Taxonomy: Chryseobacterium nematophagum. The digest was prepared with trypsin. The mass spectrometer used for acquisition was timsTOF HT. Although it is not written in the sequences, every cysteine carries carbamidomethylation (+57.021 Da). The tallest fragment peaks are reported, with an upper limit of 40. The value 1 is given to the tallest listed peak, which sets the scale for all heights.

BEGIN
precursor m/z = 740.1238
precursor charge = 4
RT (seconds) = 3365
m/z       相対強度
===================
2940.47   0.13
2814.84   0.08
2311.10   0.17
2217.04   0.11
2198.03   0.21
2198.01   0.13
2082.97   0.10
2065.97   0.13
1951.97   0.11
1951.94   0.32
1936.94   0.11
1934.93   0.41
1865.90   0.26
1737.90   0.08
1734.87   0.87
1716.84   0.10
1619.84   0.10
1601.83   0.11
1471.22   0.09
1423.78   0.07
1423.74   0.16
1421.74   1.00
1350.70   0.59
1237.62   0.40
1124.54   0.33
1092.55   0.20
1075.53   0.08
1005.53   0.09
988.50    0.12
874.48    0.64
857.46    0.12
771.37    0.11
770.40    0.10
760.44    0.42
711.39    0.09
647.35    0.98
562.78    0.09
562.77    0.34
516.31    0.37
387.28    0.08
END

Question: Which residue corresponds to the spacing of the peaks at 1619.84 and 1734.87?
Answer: For a gap of 115.03, the match is aspartate (D), with residue mass 115.03.

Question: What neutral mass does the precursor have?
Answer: That works out to 2956.466 Da: (m/z − 1.00728) × 4.

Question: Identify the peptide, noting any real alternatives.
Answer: {"ITDREGVTHDIIAPTDMSMNLMEVIR": "99%"}

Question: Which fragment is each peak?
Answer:
387.28 → y3
516.31 → y4
647.35 → y5
760.44 → y6
874.48 → y7
1005.53 → y8
1092.55 → y9
1124.54 → b10
562.77 → b10(2+)
1237.62 → b11
1350.70 → b12
1421.74 → b13
1619.84 → b15
1734.87 → b16
1865.90 → b17
2198.03 → b20
2311.10 → b21
857.46 → y7-NH3
988.50 → y8-NH3
1075.53 → y9-NH3
1601.83 → b15-H2O
1716.84 → b16-H2O
1934.93 → b18-H2O
2065.97 → b19-H2O

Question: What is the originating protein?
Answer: Ferredoxin (D1631_15280, A0A3M7THZ8), residues 8 to 33 (shared; other genes: 1).

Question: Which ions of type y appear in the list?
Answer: y3, y4, y5, y6, y7, y8 and y9.

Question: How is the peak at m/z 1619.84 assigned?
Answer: The annotation at m/z 1619.84 is b15, which stands for the first 15 residues (ITDREGVTHDIIAPT), charge 1+.